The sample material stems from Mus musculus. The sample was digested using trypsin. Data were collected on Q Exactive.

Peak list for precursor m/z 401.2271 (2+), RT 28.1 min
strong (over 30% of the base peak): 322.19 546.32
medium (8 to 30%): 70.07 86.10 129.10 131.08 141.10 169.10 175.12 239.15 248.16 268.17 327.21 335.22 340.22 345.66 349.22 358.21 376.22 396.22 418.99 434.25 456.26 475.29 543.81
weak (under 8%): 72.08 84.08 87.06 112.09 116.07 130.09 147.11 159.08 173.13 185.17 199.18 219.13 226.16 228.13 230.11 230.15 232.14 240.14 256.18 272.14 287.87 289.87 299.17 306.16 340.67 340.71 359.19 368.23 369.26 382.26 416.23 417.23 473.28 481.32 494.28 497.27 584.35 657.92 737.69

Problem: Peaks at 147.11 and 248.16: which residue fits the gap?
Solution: The spacing comes out at 101.05. That corresponds to threonine (T), residue mass 101.05.

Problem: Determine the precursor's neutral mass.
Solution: Take the m/z, subtract 1.00728, multiply what remains by 2, and you get 800.440 Da.

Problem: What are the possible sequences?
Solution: SAPAVQTK (near certain)

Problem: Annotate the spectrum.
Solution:
147.11	y1
248.16	y2
376.22	y3
475.29	y4
546.32	y5
322.19	y6²⁺
159.08	b2
129.10	y1-H2O
130.09	y1-NH3
230.15	y2-H2O
358.21	y3-H2O
359.19	y3-NH3
131.08	a2
228.13	a3
141.10	AP-CO internal
169.10	AP internal
230.11	QT internal
240.14	APA internal
268.17	PAV internal
299.17	AVQ internal
396.22	PAVQ internal
70.07	P immonium
72.08	V immonium
84.08	K-NH3 immonium

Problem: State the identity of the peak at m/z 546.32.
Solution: m/z 546.32 is assigned as y5, that is, the last 5 residues (AVQTK), charge 1+.

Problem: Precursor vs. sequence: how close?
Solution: By calculation the m/z is 401.2269, which means an error of +0.5 ppm.

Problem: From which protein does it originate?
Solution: Trifunctional enzyme subunit beta, mitochondrial (Hadhb, Q99JY0), residues 35 to 42.